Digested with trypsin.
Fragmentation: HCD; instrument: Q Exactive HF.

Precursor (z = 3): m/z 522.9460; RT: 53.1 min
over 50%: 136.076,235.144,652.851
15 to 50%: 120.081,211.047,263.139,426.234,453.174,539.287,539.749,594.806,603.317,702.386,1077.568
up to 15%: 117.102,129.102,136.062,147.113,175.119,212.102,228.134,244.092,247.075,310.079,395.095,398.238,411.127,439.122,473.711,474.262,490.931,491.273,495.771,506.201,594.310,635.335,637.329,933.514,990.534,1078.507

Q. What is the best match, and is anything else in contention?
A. YVVQSGPAKDLSFR [firm]

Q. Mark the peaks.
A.
652.851  y12++
136.076  Imm-Y
235.144  a2+
539.287  y10++
594.806  y11-NH3++
263.139  b2+
1077.568  y10+
603.317  y11++
702.386  y13++
120.081  Imm-F
228.134  int(VQ)
594.310  y11-H2O++
637.329  y5+
933.514  y8+
175.119  y1+
495.771  y9++
990.534  y9+